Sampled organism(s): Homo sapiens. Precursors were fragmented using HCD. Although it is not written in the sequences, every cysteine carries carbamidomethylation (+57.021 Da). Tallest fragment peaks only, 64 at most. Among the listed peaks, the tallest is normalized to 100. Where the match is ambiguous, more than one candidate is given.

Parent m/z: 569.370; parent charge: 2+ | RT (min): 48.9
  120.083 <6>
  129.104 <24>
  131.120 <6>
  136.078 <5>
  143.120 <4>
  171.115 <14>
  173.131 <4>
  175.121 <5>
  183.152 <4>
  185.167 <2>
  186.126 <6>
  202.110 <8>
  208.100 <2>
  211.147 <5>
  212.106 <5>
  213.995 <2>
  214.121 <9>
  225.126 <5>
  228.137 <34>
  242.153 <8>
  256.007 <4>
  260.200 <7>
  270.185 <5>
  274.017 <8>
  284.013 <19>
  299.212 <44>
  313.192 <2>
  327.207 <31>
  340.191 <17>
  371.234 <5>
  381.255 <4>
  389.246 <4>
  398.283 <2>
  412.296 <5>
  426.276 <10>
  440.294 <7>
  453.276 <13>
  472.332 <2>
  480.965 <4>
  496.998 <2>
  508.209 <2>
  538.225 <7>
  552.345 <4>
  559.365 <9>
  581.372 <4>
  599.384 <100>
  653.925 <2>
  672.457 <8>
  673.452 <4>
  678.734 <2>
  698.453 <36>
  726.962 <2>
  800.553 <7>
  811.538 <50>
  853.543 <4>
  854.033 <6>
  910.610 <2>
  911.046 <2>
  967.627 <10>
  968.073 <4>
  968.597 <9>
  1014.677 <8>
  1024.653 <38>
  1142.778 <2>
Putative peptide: IGGVLVPLELK (99%)
Formula: C54H96N12O14 | Intensity explained: 70% | Bonds covered: 8 of 10 | From protein: CB1 cannabinoid receptor-interacting protein 1 (CNRIP1, Q96F85) | Protein positions: 64-74 | Precursor neutral mass: 1136.725 Da
Matched peaks: 599.384 y5, 811.538 y7, 299.212 a4, 1024.653 y10, 698.453 y6, 228.137 b3, 327.207 b4, 129.104 y1-H2O, 340.191 PLE internal, 171.115 b2, 453.276 PLEL internal, 967.627 y9, 214.121 GGV internal, 440.294 b5, 260.200 y2, 412.296 a5, 371.234 y3-H2O, 211.147 PL internal, 270.185 GVL internal, 389.246 y3, 143.120 a2, 183.152 PL-CO internal, 581.372 y5-H2O, 910.610 y8